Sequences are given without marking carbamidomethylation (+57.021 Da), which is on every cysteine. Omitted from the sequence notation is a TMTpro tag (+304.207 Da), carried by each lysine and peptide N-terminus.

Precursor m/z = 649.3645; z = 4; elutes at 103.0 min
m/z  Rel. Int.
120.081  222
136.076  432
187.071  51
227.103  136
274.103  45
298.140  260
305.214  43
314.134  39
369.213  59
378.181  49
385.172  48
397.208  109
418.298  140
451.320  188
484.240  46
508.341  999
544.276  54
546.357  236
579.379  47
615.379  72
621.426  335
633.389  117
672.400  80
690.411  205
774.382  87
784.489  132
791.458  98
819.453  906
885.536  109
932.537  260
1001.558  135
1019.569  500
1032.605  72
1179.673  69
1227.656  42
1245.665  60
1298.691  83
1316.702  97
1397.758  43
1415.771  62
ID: LQSGELSPEAVFFTYLGK (very high)
Elemental formula: C109[13C]14H190N22[15N]4O34 | Monoisotopic mass: 2593.4289 Da | Taxon: Rattus norvegicus | Precursor neutral mass: 2593.429 Da | Stretches of unproven order: P8-E9
Peaks accounted for:
m/z 451.320: y1
m/z 508.341: y2
m/z 621.426: y3
m/z 784.489: y4
m/z 885.536: y5
m/z 1032.605: y6
m/z 1179.673: y7
m/z 418.298: b1
m/z 546.357: b2
m/z 633.389: b3
m/z 690.411: b4
m/z 819.453: b5
m/z 932.537: b6
m/z 1019.569: b7
m/z 1245.665: b9
m/z 1316.702: b10
m/z 1415.771: b11
m/z 615.379: b3-H2O
m/z 672.400: b4-H2O
m/z 1001.558: b7-H2O
m/z 1227.656: b9-H2O
m/z 1298.691: b10-H2O
m/z 1397.758: b11-H2O
m/z 791.458: a5
m/z 187.071: int GE
m/z 227.103: int PE
m/z 274.103: int SGE
m/z 298.140: int PEA
m/z 314.134: int SPE
m/z 385.172: int SPEA
m/z 397.208: int PEAV
m/z 544.276: int PEAVF
m/z 120.081: Imm-F
m/z 136.076: Imm-Y
m/z 305.214: tag ion

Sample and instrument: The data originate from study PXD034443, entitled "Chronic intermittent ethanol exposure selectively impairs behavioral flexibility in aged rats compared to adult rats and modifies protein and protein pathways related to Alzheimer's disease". In terms of species, the sample is from Rattus norvegicus. Sample details: material: hippocampus; time: young adult (8 weeks old at start); tmt mix: ethanol gavage and water gavage rats; fraction: 13. Digestion protease: trypsin. The mass spectrometer used for acquisition was Q Exactive HF.